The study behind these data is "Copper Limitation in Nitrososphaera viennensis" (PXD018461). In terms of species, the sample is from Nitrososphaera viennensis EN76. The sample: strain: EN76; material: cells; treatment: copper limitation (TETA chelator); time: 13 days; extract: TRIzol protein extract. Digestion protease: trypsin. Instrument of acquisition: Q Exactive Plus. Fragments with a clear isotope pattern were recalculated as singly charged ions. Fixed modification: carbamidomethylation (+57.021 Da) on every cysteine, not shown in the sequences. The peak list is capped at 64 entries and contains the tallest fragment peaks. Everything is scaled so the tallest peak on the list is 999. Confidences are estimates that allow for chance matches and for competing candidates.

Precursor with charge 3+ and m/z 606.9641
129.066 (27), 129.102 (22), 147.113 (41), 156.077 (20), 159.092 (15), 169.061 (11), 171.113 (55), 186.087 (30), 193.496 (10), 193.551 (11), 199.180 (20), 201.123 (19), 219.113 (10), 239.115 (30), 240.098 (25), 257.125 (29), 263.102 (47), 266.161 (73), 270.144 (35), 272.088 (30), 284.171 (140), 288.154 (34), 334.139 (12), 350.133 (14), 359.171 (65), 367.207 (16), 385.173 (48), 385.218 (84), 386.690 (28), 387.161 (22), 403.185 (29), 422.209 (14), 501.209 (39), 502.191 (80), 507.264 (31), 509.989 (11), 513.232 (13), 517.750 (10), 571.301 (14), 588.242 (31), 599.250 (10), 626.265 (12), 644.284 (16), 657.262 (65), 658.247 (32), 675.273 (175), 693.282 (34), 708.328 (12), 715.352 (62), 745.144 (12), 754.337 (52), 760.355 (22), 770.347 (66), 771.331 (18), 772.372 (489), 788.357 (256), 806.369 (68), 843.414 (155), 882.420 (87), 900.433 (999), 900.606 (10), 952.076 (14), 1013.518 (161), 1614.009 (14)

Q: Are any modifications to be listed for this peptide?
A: The answer is no.

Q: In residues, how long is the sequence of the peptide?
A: Number of residues: 18.

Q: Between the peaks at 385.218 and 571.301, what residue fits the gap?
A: A gap of 186.083 fits tryptophan (W), residue mass 186.079.

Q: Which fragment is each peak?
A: 129.066 int(GA), 129.102 y1-H2O, 147.113 y1, 159.092 imm(W), 169.061 b2-NH3, 171.113 int(IG), 186.087 b2, 201.123 int(SL), 219.113 int(AF), 239.115 b3-H2O, 240.098 b3-NH3, 257.125 b3, 263.102 int(FD), 266.161 y2-H2O, 270.144 int(SSL-H2O), 284.171 y2, 288.154 int(SSL), 334.139 int(AFD), 350.133 int(FDS), 367.207 y3-H2O, 385.218 y3, 386.690 y7^2+, 387.161 b4-NH3, 403.185 int(DSSL), 422.209 y8^2+, 501.209 b5-H2O, 502.191 b5-NH3, 507.264 y10^2+, 571.301 y4, 588.242 b6-H2O, 675.273 b7-H2O, 693.282 b7, 715.352 y6, 772.372 y7, 788.357 b8-H2O, 806.369 b8, 843.414 y8, 882.420 y9-H2O, 900.433 y9, 1013.518 y10

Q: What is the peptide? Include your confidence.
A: QGAFDSSLIGAGGSWTHK
Estimated confidence: 0.99

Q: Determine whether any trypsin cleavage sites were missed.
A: Zero.

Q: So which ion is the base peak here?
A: The peak at m/z 900.433 is assigned to y9, which represents the last 9 residues (GAGGSWTHK), charge 1+.

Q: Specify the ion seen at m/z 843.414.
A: For m/z 843.414, the assignment is y8: the last 8 residues (AGGSWTHK), charge 1+.